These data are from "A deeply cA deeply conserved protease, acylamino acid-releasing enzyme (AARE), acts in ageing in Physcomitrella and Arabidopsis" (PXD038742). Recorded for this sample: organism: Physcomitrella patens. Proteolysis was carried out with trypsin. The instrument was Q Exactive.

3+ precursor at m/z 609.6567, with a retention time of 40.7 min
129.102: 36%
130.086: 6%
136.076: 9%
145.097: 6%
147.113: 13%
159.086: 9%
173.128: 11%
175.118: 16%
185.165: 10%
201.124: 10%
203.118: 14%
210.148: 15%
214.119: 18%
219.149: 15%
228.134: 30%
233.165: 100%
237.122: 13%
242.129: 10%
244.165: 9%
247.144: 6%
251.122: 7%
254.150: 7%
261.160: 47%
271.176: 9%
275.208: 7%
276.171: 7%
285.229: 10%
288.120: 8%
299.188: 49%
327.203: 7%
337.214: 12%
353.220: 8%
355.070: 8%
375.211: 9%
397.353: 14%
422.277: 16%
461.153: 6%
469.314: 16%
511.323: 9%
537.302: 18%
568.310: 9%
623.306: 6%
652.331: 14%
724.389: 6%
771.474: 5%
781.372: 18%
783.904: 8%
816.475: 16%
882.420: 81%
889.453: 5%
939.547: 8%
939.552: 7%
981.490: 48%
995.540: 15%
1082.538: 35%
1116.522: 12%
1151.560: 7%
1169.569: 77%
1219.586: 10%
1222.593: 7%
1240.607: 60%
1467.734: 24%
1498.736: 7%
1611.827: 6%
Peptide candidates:
  IFVGGLASTVTEDDFKK (very strong)
Formula: C83H131N19O27
Theoretical neutral mass: 1825.9462 Da
Precursor mass error: +1.1 ppm
Cleavages seen: 13 of 16
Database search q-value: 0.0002
Measured neutral mass: 1825.948 Da
Order not shown by the fragments: I1-F2, G4-L6
Ion assignments: 129.102: y(1)-18, 130.086: y(1)-17, 147.113: y(1), 173.128: TV-28 internal, 201.124: TV internal, 214.119: VGG internal, 219.149: FV-28 internal, 228.134: GGL internal, 233.165: a(2), 247.144: FV internal, 261.160: b(2), 275.208: y(2), 276.171: FK internal, 327.203: VGGL internal, 422.277: y(3), 461.153: TEDD internal, 537.302: y(4), 652.331: y(5), 781.372: y(6), 783.904: y(15)^2, 882.420: y(7), 981.490: y(8), 1082.538: y(9), 1151.560: y(10)-18, 1169.569: y(10), 1222.593: y(11)-18, 1240.607: y(11), 1467.734: y(14)